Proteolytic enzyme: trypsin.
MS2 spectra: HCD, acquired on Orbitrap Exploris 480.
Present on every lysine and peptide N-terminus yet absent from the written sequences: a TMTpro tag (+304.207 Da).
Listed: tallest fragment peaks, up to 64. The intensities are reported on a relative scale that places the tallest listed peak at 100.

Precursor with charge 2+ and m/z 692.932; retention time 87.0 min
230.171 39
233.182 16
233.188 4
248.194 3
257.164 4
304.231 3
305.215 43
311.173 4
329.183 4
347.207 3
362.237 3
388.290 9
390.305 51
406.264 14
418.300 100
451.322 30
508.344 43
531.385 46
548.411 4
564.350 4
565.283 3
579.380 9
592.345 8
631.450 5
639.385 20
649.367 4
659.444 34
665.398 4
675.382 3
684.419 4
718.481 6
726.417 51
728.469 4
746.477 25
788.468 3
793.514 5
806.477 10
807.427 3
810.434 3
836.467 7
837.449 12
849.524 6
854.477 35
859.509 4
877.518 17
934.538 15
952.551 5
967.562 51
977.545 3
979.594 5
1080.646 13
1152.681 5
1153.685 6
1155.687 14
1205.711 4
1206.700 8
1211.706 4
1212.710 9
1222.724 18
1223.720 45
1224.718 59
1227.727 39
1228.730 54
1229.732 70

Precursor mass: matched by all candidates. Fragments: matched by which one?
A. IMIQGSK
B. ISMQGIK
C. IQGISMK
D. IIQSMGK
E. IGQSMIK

D = IIQSMGK. b and y ions matched: 4 for A, 4 for B, 4 for C, 12 for D and 4 for E.

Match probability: 99%
Annotation:
451.322 y1
508.344 y2
639.385 y3
726.417 y4
854.477 y5
967.562 y6
418.300 b1
531.385 b2
659.444 b3
746.477 b4
877.518 b5
934.538 b6
836.467 y5-H2O
837.449 y5-NH3
728.469 b4-H2O
859.509 b5-H2O
390.305 a1
631.450 a3
718.481 a4
849.524 a5
684.419 precursor-NH3++
311.173 int(IQS-H2O)
329.183 int(IQS)
305.215 intact tag